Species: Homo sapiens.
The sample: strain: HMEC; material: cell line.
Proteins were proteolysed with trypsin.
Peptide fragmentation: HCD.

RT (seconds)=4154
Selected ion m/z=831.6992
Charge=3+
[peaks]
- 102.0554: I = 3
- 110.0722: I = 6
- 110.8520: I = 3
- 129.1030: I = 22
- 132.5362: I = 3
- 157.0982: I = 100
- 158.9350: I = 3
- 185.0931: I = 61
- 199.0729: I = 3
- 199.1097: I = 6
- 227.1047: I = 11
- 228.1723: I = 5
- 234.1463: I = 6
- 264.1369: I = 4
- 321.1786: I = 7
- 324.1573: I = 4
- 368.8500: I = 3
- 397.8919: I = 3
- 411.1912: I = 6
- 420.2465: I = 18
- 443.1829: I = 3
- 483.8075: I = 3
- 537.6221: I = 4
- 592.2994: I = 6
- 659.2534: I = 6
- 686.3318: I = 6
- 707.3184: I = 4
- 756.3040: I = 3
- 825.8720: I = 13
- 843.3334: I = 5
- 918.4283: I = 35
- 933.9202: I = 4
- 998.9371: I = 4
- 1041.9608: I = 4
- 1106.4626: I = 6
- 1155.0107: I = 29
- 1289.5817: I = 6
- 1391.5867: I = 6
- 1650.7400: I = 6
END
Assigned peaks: 234.1463 y(2); 321.1786 y(3); 420.2465 y(4); 592.2994 y(6); 707.3184 y(7); 918.4283 y(9); 1289.5817 y(12); 1650.7400 y(15); 825.8720 y(15)^2; 933.9202 y(17)^2; 1041.9608 y(19)^2; 1106.4626 y(20)^2; 1155.0107 y(21)^2; 185.0931 b(2); 411.1912 b(4); 843.3334 b(8); 129.1030 y(1)-H2O; 264.1369 b(3)-H2O; 157.0982 a(2); 199.1097 int(PE-CO); 227.1047 int(PE); 324.1573 int(PPE); 443.1829 int(PESE); 659.2534 int(PESESE); 102.0554 immonium E; 110.0722 immonium H
Candidates: {"SPPESESEPYTFSHPNN(+0.98)GDVSSK": "95%"}
Elemental formula: C106H153N27O43 | Calculated monoisotopic mass: 2492.0616 Da | Precursor mass error: +5.7 ppm | Backbone bonds with an ion: 12 of 22 | Measured neutral mass: 2492.076 Da